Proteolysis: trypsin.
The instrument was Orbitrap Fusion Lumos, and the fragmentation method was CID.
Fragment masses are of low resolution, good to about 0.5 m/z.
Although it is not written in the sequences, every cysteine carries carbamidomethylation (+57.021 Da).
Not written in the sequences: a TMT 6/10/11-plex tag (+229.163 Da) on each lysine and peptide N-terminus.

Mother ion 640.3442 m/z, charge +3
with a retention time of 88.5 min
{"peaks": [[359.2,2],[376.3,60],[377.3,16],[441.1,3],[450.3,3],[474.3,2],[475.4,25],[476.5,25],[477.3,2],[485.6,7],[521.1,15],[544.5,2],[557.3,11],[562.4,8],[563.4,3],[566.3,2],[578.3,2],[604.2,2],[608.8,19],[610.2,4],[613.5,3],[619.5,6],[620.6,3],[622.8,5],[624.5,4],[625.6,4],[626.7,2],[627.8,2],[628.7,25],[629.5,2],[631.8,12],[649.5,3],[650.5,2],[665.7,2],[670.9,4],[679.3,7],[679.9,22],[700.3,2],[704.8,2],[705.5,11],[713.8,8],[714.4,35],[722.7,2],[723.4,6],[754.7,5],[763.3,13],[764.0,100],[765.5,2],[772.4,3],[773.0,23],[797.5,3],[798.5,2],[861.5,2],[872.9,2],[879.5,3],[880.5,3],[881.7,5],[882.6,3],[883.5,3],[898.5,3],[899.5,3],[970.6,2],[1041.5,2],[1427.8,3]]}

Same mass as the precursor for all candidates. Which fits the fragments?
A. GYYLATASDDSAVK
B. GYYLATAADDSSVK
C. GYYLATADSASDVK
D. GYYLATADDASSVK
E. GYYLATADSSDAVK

Final answer: B, GYYLATAADDSSVK. b and y ions matched: 6 for A, 10 for B, 6 for C, 8 for D and 6 for E.

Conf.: 0.99
Peak labels: y1 (376.3) | y1 iso1 (377.3) | b2 (450.3) | y2 (475.4) | b8^2+ (521.1) | y3 (562.4) | y3 iso1 (563.4) | b9^2+ (578.3) | b3 (613.5) | y4 (649.5) | b11^2+ (679.3) | b12-H2O^2+ (713.8) | b13-H2O^2+ (763.3) | b13^2+ (772.4) | b5 (797.5) | b5 iso1 (798.5) | y6 (879.5) | b6 (898.5)